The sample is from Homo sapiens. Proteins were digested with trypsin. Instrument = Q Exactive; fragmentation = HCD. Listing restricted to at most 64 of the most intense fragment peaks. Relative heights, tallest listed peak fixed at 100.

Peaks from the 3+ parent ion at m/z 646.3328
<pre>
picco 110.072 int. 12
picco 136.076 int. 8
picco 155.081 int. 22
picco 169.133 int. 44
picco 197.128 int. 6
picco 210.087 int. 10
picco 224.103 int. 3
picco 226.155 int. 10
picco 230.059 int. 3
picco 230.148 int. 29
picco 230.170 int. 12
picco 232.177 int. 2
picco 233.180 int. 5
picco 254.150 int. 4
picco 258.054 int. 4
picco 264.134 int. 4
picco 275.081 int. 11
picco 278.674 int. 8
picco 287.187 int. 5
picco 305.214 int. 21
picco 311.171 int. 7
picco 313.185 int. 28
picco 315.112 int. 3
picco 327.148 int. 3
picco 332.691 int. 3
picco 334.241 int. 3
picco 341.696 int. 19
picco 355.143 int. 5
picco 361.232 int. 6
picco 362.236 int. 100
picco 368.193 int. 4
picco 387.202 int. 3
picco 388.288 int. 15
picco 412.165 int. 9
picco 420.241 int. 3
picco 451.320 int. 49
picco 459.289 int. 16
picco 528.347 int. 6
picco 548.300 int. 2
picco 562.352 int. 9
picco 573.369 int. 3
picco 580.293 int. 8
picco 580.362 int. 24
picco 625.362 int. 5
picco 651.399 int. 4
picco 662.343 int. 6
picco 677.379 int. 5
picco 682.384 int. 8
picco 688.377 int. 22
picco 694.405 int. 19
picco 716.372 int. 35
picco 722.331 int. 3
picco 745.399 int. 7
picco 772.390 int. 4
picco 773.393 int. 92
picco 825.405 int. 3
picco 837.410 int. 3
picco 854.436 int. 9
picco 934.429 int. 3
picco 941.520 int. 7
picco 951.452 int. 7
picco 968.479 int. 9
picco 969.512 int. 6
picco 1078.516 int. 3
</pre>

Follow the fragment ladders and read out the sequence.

The neutral mass calculated from the precursor m/z 646.3328 and charge 3+ is 1935.977 Da.

Start at 19.018 (water plus a proton) and follow the y series from the C-terminus:
y1 451.320: +432.302 = K(+304.21)
y2 580.362: +129.042 = E
y3 694.405: +114.043 = N
y4 854.436: +160.031 = C(+57.02)
y5 968.479: +114.043 = N
From the last y ion to the intact peptide (MH+): 968.50 = an unread stretch

b series, read from the N-terminus, beginning at a proton (1.007):
b1 362.236: +361.229 = G with the terminal +304.21
b2 459.289: +97.053 = P
b4 716.372: +257.083 = possibly C(+57.02) + P, or E + Q
b5 773.393: +57.021 = G
b7 969.512: +196.119 = possibly P + V

Reading, N- to C-terminus: (tmtpro)-GP[257.083 Da]G[196.119 Da]NC(cam)NEK(tmtpro) (unresolved stretches are given as masses).

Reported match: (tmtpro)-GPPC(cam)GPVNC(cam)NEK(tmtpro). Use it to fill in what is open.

- PC(cam): calculated 257.083, observed 257.083
- PV: calculated 196.121, observed 196.119
The peptide's calculated mass is 1935.979 Da.

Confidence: 99%
Peak annotations: b1 362.236 | b5 773.393 | y1 451.320 | PV-CO internal 169.133 | b4 716.372 | y2 580.362 | GP internal 155.081 | a4 688.377 | intact tag 305.214 | y3 694.405 | b2 459.289 | NC(cam) internal 275.081 | y4 854.436 | PPC(cam)G internal 412.165 | y5 968.479 | y2-H2O 562.352 | a7 941.520 | a5 745.399 | PVN internal 311.171 | y5-NH3 951.452 | PV internal 197.128 | a3 528.347 | b7 969.512 | y3-NH3 677.379 | PPC(cam) internal 355.143 | GPVN internal 368.193 | GPV internal 254.150 | a1 334.241 | y4-NH3 837.410 | PC(cam)G internal 315.112